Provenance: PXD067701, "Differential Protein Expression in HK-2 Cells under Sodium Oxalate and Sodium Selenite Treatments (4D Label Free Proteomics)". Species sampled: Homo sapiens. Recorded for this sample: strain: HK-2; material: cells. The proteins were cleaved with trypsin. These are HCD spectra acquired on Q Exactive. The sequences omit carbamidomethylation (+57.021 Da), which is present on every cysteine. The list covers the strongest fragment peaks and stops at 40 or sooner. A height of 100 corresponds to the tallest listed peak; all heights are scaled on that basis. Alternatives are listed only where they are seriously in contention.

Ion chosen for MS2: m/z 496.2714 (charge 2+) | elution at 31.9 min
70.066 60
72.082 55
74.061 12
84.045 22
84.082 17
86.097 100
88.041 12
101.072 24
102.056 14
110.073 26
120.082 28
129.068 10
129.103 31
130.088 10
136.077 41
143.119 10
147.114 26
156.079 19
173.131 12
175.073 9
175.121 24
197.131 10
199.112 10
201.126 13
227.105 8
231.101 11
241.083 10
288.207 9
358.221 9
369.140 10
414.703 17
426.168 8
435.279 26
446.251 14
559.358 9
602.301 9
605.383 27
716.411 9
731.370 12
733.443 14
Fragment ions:
m/z 175.121: y1+
m/z 288.207: y2+
m/z 435.279: y3+
m/z 605.383: y5+
m/z 733.443: y6+
m/z 716.411: y6-NH3+
m/z 241.083: b2-H2O+
m/z 369.140: b3-H2O+
m/z 426.168: b4-H2O+
m/z 102.056: a1+
m/z 231.101: a2+
m/z 84.045: E-H2O immonium
m/z 86.097: L/I immonium
m/z 101.072: Q immonium
m/z 120.082: F immonium
Sequence: EEQGIFLR (high, 99%)
Modifications: none | Molecular formula: C44H70N12O14 | Calculated monoisotopic mass: 990.5134 Da | Precursor mass error: +14.9 ppm | Share of listed intensity explained: 42% | Bonds covered: 5 of 7 | Source protein: E3 ubiquitin-protein ligase UBR4 (UBR4, Q5T4S7) | Observed mass: 990.528 Da | Order taken from the database: G4-I5